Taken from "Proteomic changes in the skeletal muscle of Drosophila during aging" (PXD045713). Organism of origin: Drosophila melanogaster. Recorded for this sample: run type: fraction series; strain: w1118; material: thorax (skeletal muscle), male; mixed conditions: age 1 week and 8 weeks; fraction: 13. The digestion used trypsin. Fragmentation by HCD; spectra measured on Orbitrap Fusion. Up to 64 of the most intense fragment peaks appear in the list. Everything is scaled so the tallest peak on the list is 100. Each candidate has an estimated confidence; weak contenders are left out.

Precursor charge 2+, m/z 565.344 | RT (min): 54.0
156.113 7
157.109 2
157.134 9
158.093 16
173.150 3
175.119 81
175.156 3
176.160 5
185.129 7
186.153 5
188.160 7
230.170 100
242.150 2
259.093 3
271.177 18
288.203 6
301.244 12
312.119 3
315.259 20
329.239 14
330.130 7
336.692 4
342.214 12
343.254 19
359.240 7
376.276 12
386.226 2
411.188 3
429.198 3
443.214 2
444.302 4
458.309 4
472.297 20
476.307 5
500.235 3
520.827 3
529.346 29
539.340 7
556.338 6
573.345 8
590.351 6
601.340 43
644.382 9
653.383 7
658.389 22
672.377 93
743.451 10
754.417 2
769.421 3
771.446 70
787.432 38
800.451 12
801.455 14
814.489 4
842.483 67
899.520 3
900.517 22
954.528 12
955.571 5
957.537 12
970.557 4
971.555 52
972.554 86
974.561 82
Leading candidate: (tmt)-IEEAVALR
Reliability: 0.99
Modifications: a TMT 6/10/11-plex tag on the N-terminus
Elemental formula: C47[13C]4H89N12[15N]O15
Intensity explained: 65%
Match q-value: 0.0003
Organism: Drosophila melanogaster
Fragment matches: 157.11 (y1-18); 157.13 (internal AL-28); 158.09 (y1-17); 175.12 (y1); 185.13 (internal AL); 230.17 (cleaved tag); 242.15 (internal AVA); 259.09 (internal EE); 271.18 (y2-17); 288.20 (y2); 312.12 (internal EEA-18); 315.26 (a1); 330.13 (internal EEA); 342.21 (y3-17); 343.25 (b1); 359.24 (y3); 429.20 (internal EEAV); 444.30 (a2); 458.31 (y4); 472.30 (b2); 529.35 (y5); 556.34 (prec-18^2); 573.35 (a3); 601.34 (b3); 644.38 (a4); 658.39 (y6); 672.38 (b4); 743.45 (a5); 769.42 (y7-18); 771.45 (b5); 787.43 (y7); 814.49 (a6); 842.48 (b6); 955.57 (b7)